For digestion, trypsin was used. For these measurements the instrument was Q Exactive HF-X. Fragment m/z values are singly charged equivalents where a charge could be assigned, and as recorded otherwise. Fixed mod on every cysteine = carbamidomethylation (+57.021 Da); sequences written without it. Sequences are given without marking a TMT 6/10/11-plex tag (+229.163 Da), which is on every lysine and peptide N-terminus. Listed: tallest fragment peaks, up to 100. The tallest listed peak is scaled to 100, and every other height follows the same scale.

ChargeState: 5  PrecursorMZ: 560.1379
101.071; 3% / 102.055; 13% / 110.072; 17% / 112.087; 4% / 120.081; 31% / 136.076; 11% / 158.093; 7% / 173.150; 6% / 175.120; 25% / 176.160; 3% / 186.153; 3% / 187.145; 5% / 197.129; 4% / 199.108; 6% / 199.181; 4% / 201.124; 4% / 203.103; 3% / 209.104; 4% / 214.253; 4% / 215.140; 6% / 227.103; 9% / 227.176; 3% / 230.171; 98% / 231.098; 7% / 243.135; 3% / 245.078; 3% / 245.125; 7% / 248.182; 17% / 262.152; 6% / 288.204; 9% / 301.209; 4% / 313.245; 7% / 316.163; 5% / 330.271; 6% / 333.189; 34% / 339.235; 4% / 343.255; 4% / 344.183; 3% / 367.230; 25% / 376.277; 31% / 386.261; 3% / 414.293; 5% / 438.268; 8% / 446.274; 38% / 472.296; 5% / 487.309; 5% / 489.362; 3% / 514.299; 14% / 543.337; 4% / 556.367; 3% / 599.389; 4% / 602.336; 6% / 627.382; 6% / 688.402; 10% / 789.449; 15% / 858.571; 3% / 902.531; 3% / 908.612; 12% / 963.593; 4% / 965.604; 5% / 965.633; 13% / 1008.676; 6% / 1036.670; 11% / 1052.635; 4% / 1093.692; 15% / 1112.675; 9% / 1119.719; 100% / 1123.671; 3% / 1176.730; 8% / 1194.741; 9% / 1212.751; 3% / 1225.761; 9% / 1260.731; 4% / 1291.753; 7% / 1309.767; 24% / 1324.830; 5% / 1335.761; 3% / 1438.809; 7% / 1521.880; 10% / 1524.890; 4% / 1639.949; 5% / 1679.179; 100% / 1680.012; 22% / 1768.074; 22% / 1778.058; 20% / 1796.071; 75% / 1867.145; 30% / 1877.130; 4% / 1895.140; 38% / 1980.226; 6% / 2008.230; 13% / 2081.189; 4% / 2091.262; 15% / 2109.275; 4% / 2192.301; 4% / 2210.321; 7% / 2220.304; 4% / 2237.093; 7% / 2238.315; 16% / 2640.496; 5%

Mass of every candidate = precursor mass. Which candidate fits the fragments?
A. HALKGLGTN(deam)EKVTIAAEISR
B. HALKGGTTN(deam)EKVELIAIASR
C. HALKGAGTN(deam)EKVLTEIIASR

Answer: C, HALKGAGTN(deam)EKVLTEIIASR. For the b and y ions, the match counts are 7 for A, 9 for B and 22 for C.

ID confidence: 0.99
Fragment matches:
  102.055 imm. E
  110.072 imm. H
  112.087 imm. R-NH3
  158.093 y1-NH3
  175.120 y1
  230.171 intact tag
  245.125 y2-NH3
  262.152 y2
  316.163 y3-NH3
  333.189 y3
  339.235 a1
  344.183 int LTE
  367.230 b1
  438.268 b2
  446.274 y4
  602.336 int N(deam)EK
  688.402 y6
  789.449 y7
  902.531 y8
  908.612 b4
  965.633 b5
  1008.676 a6
  1036.670 b6
  1093.692 b7
  1123.671 y17^2+
  1176.730 b8-H2O
  1194.741 b8
  1291.753 b9-H2O
  1309.767 b9
  1438.809 b10
  1768.074 a11
  1778.058 b11-H2O
  1796.071 b11
  1867.145 a12
  1877.130 b12-H2O
  1895.140 b12
  1980.226 a13
  2008.230 b13
  2091.262 b14-H2O
  2109.275 b14
  2210.321 a15
  2220.304 b15-H2O
  2238.315 b15